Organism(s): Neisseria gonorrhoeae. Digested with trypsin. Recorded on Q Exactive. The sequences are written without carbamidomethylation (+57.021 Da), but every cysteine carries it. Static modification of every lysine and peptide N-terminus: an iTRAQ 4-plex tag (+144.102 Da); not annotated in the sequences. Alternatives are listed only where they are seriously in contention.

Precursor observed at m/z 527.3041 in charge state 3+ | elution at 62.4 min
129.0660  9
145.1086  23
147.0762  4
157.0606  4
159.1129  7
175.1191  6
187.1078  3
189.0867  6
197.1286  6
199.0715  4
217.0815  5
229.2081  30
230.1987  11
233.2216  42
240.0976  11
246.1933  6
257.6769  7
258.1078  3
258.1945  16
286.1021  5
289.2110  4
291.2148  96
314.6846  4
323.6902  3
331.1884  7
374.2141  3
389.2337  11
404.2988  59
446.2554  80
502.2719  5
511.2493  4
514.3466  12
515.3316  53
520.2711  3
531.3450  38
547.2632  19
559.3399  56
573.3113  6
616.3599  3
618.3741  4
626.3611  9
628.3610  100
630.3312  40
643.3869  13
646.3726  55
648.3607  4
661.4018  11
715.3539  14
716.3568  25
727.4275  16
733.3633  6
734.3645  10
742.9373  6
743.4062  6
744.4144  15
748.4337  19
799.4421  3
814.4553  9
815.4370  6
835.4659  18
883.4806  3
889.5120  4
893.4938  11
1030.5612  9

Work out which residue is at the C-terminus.
Lysine [K].

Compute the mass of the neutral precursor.
1578.890 Da, found by subtracting 1.00728 from the m/z and multiplying the difference by 3.

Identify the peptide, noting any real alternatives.
LMGISVSSEQIK
Posterior probability: 0.99
Next best: none in contention

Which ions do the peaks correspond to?
145.1086 = intact tag, 159.1129 = internal SV-CO, 187.1078 = internal SV, 189.0867 = internal SE-CO, 199.0715 = internal SE-H2O, 217.0815 = internal SE, 230.1987 = a1+, 240.0976 = internal EQ-H2O, 258.1078 = internal EQ, 258.1945 = b1+, 291.2148 = y1+, 389.2337 = b2+, 404.2988 = y2+, 446.2554 = b3+, 514.3466 = y3-H2O+, 515.3316 = y3-NH3+, 531.3450 = a4+, 559.3399 = b4+, 618.3741 = a5+, 628.3610 = b5-H2O+, 643.3869 = y4-H2O+, 646.3726 = b5+, 661.4018 = y4+, 727.4275 = b6-H2O+, 748.4337 = y5+, 814.4553 = b7-H2O+, 835.4659 = y6+